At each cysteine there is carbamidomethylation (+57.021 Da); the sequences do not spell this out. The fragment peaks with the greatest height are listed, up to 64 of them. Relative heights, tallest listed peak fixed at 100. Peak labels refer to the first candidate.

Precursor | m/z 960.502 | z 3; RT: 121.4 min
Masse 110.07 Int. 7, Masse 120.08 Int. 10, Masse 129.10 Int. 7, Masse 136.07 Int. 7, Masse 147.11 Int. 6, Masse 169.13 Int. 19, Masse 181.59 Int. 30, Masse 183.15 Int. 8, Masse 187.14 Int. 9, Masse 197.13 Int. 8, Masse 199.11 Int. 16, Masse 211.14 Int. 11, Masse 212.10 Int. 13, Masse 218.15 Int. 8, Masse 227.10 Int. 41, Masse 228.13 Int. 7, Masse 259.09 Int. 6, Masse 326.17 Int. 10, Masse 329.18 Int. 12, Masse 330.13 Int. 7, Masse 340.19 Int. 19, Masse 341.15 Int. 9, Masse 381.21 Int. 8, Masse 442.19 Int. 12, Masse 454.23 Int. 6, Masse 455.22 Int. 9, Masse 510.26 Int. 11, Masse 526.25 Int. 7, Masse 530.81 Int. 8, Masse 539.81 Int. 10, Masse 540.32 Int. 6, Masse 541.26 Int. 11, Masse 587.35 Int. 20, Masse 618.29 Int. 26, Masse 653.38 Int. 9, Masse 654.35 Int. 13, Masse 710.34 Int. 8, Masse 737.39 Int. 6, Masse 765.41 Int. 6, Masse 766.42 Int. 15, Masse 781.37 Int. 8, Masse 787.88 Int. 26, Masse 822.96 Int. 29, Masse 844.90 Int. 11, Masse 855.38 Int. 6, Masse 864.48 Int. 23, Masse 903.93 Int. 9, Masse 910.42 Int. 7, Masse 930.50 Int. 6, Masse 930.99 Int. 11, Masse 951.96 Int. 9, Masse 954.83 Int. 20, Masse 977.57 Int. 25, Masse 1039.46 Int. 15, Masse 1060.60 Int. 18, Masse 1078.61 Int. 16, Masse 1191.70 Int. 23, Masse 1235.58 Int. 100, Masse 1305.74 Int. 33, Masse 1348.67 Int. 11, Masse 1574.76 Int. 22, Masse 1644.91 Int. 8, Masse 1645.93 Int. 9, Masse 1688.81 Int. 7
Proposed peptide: unknown
Neutral mass: 2878.484 Da

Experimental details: Sampled organism(s): Homo sapiens. Sample details: material: sural nerve tissue, fresh frozen; extract: RIPA buffer then 8 M urea, Bullet Blender; dose: 4700 µg tissue. The digest was prepared with trypsin. These are HCD spectra acquired on Orbitrap Eclipse.